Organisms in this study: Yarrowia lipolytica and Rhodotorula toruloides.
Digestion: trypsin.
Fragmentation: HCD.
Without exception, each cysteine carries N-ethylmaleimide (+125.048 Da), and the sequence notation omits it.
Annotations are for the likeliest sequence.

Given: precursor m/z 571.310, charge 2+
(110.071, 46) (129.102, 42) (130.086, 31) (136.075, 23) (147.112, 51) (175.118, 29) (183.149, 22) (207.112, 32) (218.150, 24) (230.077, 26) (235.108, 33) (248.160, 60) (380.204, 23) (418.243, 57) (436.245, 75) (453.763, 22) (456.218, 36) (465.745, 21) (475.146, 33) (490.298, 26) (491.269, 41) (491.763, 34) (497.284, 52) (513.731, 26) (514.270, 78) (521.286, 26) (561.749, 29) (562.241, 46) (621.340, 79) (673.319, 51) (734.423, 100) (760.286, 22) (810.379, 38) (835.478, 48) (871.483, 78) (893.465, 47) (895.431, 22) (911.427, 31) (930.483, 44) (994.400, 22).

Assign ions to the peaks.
- y1, 175.118
- y4, 490.298
- y5, 621.340
- y6, 734.423
- y7, 871.483
- y7^2+, 436.245
- b5, 521.286
- y8-H2O^2+, 491.269
- y8-NH3^2+, 491.763
- Imm-H, 110.071

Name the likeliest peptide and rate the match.
AAQHLMTTLR
Confidence: 99%
Lower-ranked matches: none

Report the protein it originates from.
RHTO0S05e10308g1_1 (RHTO0S_05e10308g, A0A061AV15, Rhodotorula toruloides), residues 141 to 150 (shared; other genes: 1).